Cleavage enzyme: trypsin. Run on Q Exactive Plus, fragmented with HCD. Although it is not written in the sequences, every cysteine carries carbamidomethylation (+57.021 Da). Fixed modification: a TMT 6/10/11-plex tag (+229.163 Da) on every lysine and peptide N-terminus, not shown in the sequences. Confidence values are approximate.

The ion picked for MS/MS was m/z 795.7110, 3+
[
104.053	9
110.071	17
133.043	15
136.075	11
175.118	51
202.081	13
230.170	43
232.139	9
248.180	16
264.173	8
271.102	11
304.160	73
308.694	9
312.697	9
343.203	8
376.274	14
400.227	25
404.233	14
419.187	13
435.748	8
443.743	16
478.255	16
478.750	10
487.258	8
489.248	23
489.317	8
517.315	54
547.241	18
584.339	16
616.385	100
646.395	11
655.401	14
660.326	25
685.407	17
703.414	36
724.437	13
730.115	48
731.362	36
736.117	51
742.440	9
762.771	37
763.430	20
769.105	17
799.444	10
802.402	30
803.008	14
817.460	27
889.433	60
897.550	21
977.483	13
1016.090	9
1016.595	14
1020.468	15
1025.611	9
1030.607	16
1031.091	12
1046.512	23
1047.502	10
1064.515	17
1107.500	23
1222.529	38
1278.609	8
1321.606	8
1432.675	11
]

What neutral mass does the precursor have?
It is 2384.111 Da, since (m/z − 1.00728) × 3 gives that value.

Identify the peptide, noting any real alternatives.
* SSIVSNCSVDSMSAALQDER 99%

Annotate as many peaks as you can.
104.053	imm M
133.043	imm C(cam)
175.118	y_1+
202.081	internal-SN
230.170	intact tag
304.160	y_2+
404.233	b_2+
419.187	y_3+
489.317	a_3+
517.315	b_3+
547.241	y_4+
616.385	b_4+
660.326	y_5+
685.407	b_5-H2O+
703.414	b_5+
731.362	y_6+
799.444	b_6-H2O+
802.402	y_7+
817.460	b_6+
889.433	y_8+
977.483	b_7+
1020.468	y_9+
1046.512	b_8-H2O+
1047.502	b_8-NH3+
1064.515	b_8+
1107.500	y_10+
1222.529	y_11+
1278.609	b_10+
1321.606	y_12+